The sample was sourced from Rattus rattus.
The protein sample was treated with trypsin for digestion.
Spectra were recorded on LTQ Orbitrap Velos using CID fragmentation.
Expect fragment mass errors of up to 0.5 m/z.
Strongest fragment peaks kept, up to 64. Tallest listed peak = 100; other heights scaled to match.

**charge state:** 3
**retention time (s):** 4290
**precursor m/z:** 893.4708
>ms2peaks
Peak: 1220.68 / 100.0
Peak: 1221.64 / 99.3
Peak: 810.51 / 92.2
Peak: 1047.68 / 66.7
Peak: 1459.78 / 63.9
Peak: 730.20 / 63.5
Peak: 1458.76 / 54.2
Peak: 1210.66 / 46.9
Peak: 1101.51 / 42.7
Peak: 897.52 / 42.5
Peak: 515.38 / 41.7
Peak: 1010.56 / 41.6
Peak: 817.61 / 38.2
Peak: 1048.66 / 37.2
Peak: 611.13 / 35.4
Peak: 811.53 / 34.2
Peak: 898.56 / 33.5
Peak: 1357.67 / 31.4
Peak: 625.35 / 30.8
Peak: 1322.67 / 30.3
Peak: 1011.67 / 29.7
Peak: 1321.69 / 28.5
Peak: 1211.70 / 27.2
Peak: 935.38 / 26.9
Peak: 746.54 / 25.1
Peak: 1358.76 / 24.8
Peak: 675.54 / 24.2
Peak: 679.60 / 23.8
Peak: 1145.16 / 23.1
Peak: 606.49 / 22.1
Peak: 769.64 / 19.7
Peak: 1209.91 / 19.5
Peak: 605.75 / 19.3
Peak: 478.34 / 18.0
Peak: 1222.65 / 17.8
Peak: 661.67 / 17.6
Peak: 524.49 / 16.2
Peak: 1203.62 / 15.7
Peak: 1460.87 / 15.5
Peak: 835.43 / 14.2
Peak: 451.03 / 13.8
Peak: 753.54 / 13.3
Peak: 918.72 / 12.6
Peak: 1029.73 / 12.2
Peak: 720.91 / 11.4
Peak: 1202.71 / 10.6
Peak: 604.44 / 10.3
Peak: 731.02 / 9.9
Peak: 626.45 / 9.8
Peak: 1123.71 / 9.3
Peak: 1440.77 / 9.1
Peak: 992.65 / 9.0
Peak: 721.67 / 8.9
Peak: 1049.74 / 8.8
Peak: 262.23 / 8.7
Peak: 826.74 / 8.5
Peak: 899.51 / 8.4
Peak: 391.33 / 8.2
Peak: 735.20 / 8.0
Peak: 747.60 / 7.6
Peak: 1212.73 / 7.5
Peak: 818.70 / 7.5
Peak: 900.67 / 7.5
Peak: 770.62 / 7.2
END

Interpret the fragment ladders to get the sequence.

The precursor m/z of 893.4708 at charge 3+ translates to a neutral mass of 2677.391 Da.

Series: y; read from: C-terminus; start: water plus a proton (19.018):
y2 262.23: +243.21 = tentatively D + Q, or E + N, or G + W, or R + S, order unknown
y3 391.33: +129.10 = E
y4 478.34: +87.01 = S
y5 625.35: +147.01 = F
y6 753.54: +128.19 = Q
y7 810.51: +56.97 = G
y8 897.52: +87.01 = S
y9 1010.56: +113.04 = L/I
y10 1123.71: +113.15 = L/I
y11 1220.68: +96.97 = P
y12 1321.69: +101.01 = T
End of the y ladder to MH+: 1356.71 = an open gap

b-ion ladder, read starting at the N-terminus, from a single proton (1.007):
b? 604.44: +603.43 = tentatively L/I + W, after taking off the terminal +304.21, order unknown
b? 675.54: +71.10 = A
b? 746.54: +71.00 = A
b? 817.61: +71.07 = A
b? 918.72: +101.11 = T
b? 1047.68: +128.96 = E
b? 1210.66: +162.98 = Y
b? 1357.67: +147.01 = F
b? 1458.76: +101.09 = T

The steps fix (603.43 Da)AAATEYFTPLLSGQFSE(243.21 Da), where a mass stands for residues that they leave open. L = Leu or Ile.

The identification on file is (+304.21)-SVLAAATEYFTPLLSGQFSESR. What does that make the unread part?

Gap 603.43 -> (+304.21)-SVL (603.390)
Gap 243.21 -> SR (243.133)
Calculated mass 2677.391 Da; observed 2677.391 Da.

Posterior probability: 99%
Interpreted peaks: 262.23 = y2, 391.33 = y3, 478.34 = y4, 625.35 = y5, 753.54 = y6, 810.51 = y7, 897.52 = y8, 1010.56 = y9, 1123.71 = y10, 1220.68 = y11, 611.13 = y11(2+), 1321.69 = y12, 661.67 = y12(2+), 735.20 = y13(2+), 604.44 = b3, 675.54 = b4, 746.54 = b5, 817.61 = b6, 918.72 = b7, 1047.68 = b8, 524.49 = b8(2+), 1210.66 = b9, 1357.67 = b10, 679.60 = b10(2+), 1458.76 = b11, 730.20 = b11(2+), 835.43 = b13(2+), 935.38 = b15(2+), 1101.51 = b18(2+), 1202.71 = y11-18, 1203.62 = y11-17, 720.91 = b11-18(2+), 769.64 = b12-18(2+), 1029.73 = b8-18 or y19-17(2+), 626.45 = y5 isotope, 747.60 = b5 isotope, 811.53 = y7 isotope, 818.70 = b6 isotope, 1011.67 = y9 isotope, 1048.66 = b8 isotope, 1211.70 = b9 isotope, 1358.76 = b10 isotope